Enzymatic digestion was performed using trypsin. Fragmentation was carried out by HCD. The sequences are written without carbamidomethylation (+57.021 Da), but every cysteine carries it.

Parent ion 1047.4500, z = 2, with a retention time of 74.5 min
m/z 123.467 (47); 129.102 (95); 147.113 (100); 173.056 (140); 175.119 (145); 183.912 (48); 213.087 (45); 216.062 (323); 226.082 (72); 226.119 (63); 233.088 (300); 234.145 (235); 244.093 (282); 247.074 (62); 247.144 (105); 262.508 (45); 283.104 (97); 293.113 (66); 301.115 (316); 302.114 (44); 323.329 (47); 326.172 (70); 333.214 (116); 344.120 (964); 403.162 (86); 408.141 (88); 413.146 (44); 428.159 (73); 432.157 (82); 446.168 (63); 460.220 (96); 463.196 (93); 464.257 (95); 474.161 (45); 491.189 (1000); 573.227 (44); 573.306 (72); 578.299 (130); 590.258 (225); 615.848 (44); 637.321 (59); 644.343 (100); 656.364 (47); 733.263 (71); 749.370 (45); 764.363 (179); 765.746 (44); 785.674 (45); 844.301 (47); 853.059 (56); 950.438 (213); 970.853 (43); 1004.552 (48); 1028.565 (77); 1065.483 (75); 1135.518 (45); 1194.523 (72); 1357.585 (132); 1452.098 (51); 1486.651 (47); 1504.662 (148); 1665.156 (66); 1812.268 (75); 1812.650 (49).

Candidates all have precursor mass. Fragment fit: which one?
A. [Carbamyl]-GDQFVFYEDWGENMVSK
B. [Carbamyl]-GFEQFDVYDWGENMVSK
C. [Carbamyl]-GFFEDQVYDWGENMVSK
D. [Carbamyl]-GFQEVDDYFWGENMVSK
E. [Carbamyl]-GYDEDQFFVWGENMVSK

Option A. b and y ions matched in the spectrum: 15 for A, 8 for B, 8 for C, 7 for D and 7 for E.

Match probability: 0.99
Labelled peaks:
- 491.189: b4
- 344.120: b3
- 216.062: b2
- 301.115: int GEN
- 244.093: int DQ
- 234.145: y2
- 590.258: b5
- 950.438: y8
- 764.363: y7
- 1504.662: y12
- 1357.585: y11
- 578.299: y5
- 333.214: y3
- 247.144: int FV
- 147.113: y1
- 283.104: int GEN-H2O
- 129.102: y1-H2O
- 464.257: y4
- 463.196: a4
- 408.141: int YED
- 432.157: int GENM
- 1065.483: y9
- 1194.523: y10
- 293.113: int YE
- 1486.651: y12-H2O
- 474.161: b4-NH3
- 302.114: int DW
- 573.227: b5-NH3